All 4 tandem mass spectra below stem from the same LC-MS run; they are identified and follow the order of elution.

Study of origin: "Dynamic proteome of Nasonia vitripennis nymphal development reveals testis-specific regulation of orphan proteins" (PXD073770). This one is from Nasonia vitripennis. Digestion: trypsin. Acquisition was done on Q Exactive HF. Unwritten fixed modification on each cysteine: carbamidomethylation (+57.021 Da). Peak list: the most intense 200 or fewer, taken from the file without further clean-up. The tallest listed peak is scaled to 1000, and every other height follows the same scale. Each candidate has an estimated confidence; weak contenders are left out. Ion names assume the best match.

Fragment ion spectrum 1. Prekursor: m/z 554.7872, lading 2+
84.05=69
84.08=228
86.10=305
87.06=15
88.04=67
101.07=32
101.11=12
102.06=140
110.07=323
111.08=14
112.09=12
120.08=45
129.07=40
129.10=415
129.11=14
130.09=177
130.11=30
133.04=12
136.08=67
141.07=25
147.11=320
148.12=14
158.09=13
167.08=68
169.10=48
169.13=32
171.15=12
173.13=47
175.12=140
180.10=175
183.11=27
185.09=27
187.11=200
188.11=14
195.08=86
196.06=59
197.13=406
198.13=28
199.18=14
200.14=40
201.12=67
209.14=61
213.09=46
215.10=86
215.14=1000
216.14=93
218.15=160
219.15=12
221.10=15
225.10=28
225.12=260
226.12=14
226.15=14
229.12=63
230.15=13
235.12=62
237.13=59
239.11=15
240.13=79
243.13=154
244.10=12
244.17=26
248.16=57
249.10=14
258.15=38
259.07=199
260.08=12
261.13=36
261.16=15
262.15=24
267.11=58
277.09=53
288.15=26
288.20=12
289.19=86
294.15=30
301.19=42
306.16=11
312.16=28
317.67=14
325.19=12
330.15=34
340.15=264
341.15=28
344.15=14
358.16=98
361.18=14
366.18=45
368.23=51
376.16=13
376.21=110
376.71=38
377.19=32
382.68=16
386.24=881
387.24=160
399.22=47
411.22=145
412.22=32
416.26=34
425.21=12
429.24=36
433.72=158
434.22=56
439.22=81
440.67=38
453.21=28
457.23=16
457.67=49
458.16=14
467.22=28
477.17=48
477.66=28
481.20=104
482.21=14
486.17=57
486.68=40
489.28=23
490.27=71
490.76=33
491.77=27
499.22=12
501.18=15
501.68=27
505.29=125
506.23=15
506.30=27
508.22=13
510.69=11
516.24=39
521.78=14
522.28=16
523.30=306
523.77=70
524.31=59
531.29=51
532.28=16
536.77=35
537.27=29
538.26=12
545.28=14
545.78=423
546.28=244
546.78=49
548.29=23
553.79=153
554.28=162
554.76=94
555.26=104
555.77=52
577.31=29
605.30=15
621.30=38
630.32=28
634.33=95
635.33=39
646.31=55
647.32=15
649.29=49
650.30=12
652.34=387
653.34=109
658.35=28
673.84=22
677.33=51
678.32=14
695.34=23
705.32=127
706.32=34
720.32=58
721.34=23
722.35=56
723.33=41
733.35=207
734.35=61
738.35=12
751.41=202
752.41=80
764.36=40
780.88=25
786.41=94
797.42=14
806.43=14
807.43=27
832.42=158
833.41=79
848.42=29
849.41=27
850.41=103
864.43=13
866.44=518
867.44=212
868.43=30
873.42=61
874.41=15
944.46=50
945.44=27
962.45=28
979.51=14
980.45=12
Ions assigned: 147.11 [y_1 +K], 218.15 [y_2 +A], 289.19 [y_3 +A], 386.24 [y_4 +P], 523.30 [y_5 +H], 262.15 [y_5++], 652.34 [y_6 +E], 751.41 [y_7 +V], 376.21 [y_7++], 866.44 [y_8 +D], 433.72 [y_8++], 979.51 [y_9 +L], 490.27 [y_9++], 243.13 [b_2 +EL], 358.16 [b_3 +D], 457.23 [b_4 +V], 723.33 [b_6 +EH], 962.45 [b_9 +PAA], 129.10 [y_1-H2O], 130.09 [y_1-NH3], 200.14 [y_2-H2O], 201.12 [y_2-NH3], 368.23 [y_4-H2O], 634.33 [y_6-H2O], 317.67 [y_6-H2O++], 848.42 [y_8-H2O], 849.41 [y_8-NH3], 225.12 [b_2-H2O], 340.15 [b_3-H2O], 439.22 [b_4-H2O], 705.32 [b_6-H2O], 873.42 [b_8-H2O], 102.06 [a_1], 215.14 [a_2], 429.24 [a_4], 695.34 [a_6], 545.78 [precursor-H2O++], 169.10 [PA internal], 187.11 [DV-CO internal], 215.10 [DV internal], 229.12 [LD internal], 235.12 [HP internal], 239.11 [EH-CO internal], 240.13 [PAA internal], 249.10 [EH-H2O internal], 267.11 [EH internal], 306.16 [HPA internal], 366.18 [VEH internal], 377.19 [HPAA internal], 481.20 [DVEH internal], 84.05 [imm E-H2O], 84.08 [imm K-NH3], 86.10 [imm L/I], 88.04 [imm D], 101.11 [imm K], 110.07 [imm H], 111.08 [imm H M+1], 130.11 [y_1-H2O M+1], 148.12 [y_1 M+1], 188.11 [DV-CO internal M+1], 216.14 [a_2 M+1], 219.15 [y_2 M+1], 226.12 [b_2-H2O M+1], 341.15 [b_3-H2O M+1], 376.71 [y_7++ M+1], 387.24 [y_4 M+1], 434.22 [y_8++ M+1], 482.21 [DVEH internal M+1], 490.76 [y_9++ M+1], 524.31 [y_5 M+1], 546.28 [precursor-H2O++ M+1], 635.33 [y_6-H2O M+1], 653.34 [y_6 M+1], 706.32 [b_6-H2O M+1], 752.41 [y_7 M+1], 867.44 [y_8 M+1], 874.41 [b_8-H2O M+1]
Suggested sequence: ELDVEHPAAK (confidence 99%)
Bond coverage: 9 of 9; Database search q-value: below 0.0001; Species: Nasonia vitripennis

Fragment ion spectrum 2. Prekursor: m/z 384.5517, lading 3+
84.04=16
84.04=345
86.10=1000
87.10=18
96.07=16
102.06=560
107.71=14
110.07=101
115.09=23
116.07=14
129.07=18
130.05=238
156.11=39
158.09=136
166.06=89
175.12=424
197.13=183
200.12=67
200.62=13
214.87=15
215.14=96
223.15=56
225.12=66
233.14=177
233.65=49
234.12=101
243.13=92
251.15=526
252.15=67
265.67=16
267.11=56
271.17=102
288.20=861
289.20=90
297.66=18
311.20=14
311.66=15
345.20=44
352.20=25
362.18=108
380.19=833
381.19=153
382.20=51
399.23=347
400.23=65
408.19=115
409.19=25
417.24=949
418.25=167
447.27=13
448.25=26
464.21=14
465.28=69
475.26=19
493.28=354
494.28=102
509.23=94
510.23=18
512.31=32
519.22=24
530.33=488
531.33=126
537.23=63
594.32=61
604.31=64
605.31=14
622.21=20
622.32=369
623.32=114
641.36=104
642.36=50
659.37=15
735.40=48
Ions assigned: 175.12 [y_1 +R], 288.20 [y_2 +L], 417.24 [y_3 +E], 530.33 [y_4 +L], 265.67 [y_4++], 659.37 [y_5 +E], 251.15 [b_2 +LH], 380.19 [b_3 +E], 493.28 [b_4 +L], 622.32 [b_5 +E], 311.66 [b_5++], 735.40 [b_6 +L], 158.09 [y_1-NH3], 271.17 [y_2-NH3], 399.23 [y_3-H2O], 200.12 [y_3-H2O++], 641.36 [y_5-H2O], 362.18 [b_3-H2O], 475.26 [b_4-H2O], 604.31 [b_5-H2O], 223.15 [a_2], 352.20 [a_3], 465.28 [a_4], 594.32 [a_5], 215.14 [EL-CO internal], 225.12 [EL-H2O internal], 243.13 [EL internal], 267.11 [HE internal], 509.23 [HELE internal], 84.04 [imm E-H2O], 86.10 [imm L/I], 102.06 [imm E], 110.07 [imm H], 87.10 [imm L/I M+1], 200.62 [y_3-H2O++ M+1], 252.15 [b_2 M+1], 289.20 [y_2 M+1], 381.19 [b_3 M+1], 418.25 [y_3 M+1], 494.28 [b_4 M+1], 510.23 [HELE internal M+1], 531.33 [y_4 M+1], 605.31 [b_5-H2O M+1], 623.32 [b_5 M+1]
Suggested sequence: LHELELELR (confidence 99%)
Bond coverage: 7 of 8; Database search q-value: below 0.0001; Species: Nasonia vitripennis

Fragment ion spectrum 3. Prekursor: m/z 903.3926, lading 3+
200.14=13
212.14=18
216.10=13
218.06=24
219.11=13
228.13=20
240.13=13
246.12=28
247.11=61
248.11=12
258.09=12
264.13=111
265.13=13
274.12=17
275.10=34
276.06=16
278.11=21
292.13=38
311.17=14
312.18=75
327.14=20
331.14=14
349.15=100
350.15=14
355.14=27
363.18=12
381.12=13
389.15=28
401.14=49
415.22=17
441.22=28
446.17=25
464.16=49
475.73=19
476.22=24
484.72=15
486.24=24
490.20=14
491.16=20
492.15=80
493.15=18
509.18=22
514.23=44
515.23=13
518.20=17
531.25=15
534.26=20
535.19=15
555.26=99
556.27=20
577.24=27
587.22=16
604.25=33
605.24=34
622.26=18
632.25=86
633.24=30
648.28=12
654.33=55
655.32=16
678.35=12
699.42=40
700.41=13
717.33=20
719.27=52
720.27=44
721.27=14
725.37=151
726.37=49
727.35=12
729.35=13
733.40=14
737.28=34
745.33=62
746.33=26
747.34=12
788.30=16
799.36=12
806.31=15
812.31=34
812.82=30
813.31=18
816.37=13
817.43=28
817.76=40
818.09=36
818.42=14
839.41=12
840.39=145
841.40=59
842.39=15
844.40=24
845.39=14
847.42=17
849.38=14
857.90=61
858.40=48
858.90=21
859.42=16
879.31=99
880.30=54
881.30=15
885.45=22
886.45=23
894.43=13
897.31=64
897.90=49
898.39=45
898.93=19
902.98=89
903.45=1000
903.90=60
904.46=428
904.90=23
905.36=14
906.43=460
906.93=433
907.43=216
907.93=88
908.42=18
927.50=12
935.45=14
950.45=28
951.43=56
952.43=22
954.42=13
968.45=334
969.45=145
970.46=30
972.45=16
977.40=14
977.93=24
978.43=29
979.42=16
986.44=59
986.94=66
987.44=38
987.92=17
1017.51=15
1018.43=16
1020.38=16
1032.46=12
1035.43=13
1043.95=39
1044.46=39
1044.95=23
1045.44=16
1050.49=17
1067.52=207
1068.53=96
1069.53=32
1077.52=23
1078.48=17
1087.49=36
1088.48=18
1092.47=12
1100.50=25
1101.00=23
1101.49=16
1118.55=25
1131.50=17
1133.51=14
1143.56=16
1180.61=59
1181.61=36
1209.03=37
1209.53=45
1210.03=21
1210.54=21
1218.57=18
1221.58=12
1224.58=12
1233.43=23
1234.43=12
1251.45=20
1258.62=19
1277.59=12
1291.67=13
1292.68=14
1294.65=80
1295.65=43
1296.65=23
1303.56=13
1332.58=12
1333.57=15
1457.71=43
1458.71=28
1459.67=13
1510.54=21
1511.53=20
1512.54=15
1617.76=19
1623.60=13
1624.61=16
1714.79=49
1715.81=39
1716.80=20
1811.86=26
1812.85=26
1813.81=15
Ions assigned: 312.18 [y_2 +HR], 441.22 [y_3 +E], 555.26 [y_4 +N], 654.33 [y_5 +V], 725.37 [y_6 +A], 363.18 [y_6++], 840.39 [y_7 +D], 968.45 [y_8 +Q], 484.72 [y_8++], 1067.52 [y_9 +V], 534.26 [y_9++], 1180.61 [y_10 +L], 1294.65 [y_11 +N], 1457.71 [y_12 +Y], 729.35 [y_12++], 1617.76 [y_13 +C], 1714.79 [y_14 +P], 857.90 [y_14++], 1811.86 [y_15 +P], 906.43 [y_15++], 986.44 [y_16++ +C], 1043.95 [y_17++ +D], 1100.50 [y_18++ +I], 1209.03 [y_20++ +GC], 292.13 [b_2 +QY], 349.15 [b_3 +G], 509.18 [b_4 +C], 622.26 [b_5 +I], 737.28 [b_6 +D], 1251.45 [b_10], 950.45 [y_8-H2O], 951.43 [y_8-NH3], 475.73 [y_8-H2O++], 476.22 [y_8-NH3++], 1050.49 [y_9-NH3], 849.38 [y_14-NH3++], 897.90 [y_15-NH3++], 977.93 [y_16-NH3++], 1035.43 [y_17-NH3++], 274.12 [b_2-H2O], 275.10 [b_2-NH3], 331.14 [b_3-H2O], 491.16 [b_4-H2O], 492.15 [b_4-NH3], 604.25 [b_5-H2O], 605.24 [b_5-NH3], 719.27 [b_6-H2O], 720.27 [b_6-NH3], 879.31 [b_7-H2O], 1233.43 [b_10-H2O], 1510.54 [b_12-H2O], 1624.61 [b_13-NH3], 264.13 [a_2], 200.14 [NL-CO internal], 218.06 [GC internal], 228.13 [NL internal], 258.09 [CP internal], 276.06 [DC internal], 278.11 [YN internal], 355.14 [CPP internal], 381.12 [YGC internal], 389.15 [CID internal], 446.17 [GCID internal], 535.19 [PCYN internal], 632.25 [PPCYN internal], 648.28 [PCYNL internal], 745.33 [PPCYNL internal], 747.34 [PCYNLV internal], 265.13 [a_2 M+1], 556.27 [y_4 M+1], 721.27 [b_6-NH3 M+1], 726.37 [y_6 M+1], 746.33 [PPCYNL internal M+1], 841.40 [y_7 M+1], 858.40 [y_14++ M+1], 858.90 [y_14++ M+2], 906.93 [y_15++ M+1], 907.43 [y_15++ M+2], 907.93 [y_15++ M+3], 952.43 [y_8-NH3 M+1], 969.45 [y_8 M+1], 970.46 [y_8 M+2], 978.43 [y_16-NH3++ M+1], 986.94 [y_16++ M+1], 987.44 [y_16++ M+2], 1044.46 [y_17++ M+1], 1044.95 [y_17++ M+2], 1068.53 [y_9 M+1], 1069.53 [y_9 M+2], 1101.00 [y_18++ M+1], 1181.61 [y_10 M+1], 1209.53 [y_20++ M+1], 1210.03 [y_20++ M+2], 1210.54 [y_20++ M+3], 1234.43 [b_10-H2O M+1], 1295.65 [y_11 M+1], 1296.65 [y_11 M+2], 1458.71 [y_12 M+1]
Suggested sequence: QYGCIDCPPCYNLVQDAVNEHR (confidence 99%)
Bond coverage: 19 of 21; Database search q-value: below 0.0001; Species: Nasonia vitripennis

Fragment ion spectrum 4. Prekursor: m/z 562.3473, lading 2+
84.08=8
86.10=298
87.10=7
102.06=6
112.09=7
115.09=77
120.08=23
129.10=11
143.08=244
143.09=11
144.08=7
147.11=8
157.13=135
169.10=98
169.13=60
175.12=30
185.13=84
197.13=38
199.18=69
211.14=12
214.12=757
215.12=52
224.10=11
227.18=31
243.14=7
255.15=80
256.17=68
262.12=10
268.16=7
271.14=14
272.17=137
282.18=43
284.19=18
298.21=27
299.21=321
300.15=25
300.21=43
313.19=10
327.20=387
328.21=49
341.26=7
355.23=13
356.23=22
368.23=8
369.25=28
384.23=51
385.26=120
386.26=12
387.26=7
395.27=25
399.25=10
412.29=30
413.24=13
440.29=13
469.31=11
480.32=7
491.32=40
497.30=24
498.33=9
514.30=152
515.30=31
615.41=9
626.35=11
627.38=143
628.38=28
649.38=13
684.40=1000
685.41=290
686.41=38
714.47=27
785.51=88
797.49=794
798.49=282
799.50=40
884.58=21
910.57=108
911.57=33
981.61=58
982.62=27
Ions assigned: 175.12 [y_1 +R], 272.17 [y_2 +P], 385.26 [y_3 +I], 514.30 [y_4 +E], 627.38 [y_5 +I], 684.40 [y_6 +G], 797.49 [y_7 +I], 399.25 [y_7++], 910.57 [y_8 +I], 981.61 [y_9 +A], 143.08 [b_2 +AA], 214.12 [b_3 +A], 327.20 [b_4 +I], 440.29 [b_5 +I], 497.30 [b_6 +G], 255.15 [y_2-NH3], 368.23 [y_3-NH3], 115.09 [a_2], 299.21 [a_4], 412.29 [a_5], 469.31 [a_6], 157.13 [AI-CO internal], 185.13 [AI internal], 199.18 [II-CO internal], 211.14 [IP internal], 227.18 [II internal], 256.17 [AAI internal], 284.19 [IIG internal], 298.21 [AII internal], 300.15 [GIE internal], 355.23 [AIIG internal], 369.25 [AAII internal], 413.24 [IGIE internal], 86.10 [imm L/I], 102.06 [imm E], 112.09 [imm R-NH3], 87.10 [imm L/I M+1], 144.08 [b_2 M+1], 215.12 [b_3 M+1], 300.21 [a_4 M+1], 328.21 [b_4 M+1], 386.26 [y_3 M+1], 387.26 [y_3 M+2], 515.30 [y_4 M+1], 628.38 [y_5 M+1], 685.41 [y_6 M+1], 686.41 [y_6 M+2], 798.49 [y_7 M+1], 799.50 [y_7 M+2], 911.57 [y_8 M+1], 982.62 [y_9 M+1]
Suggested sequence: AAAIIGIEIPR (confidence 99%)
Bond coverage: 9 of 10; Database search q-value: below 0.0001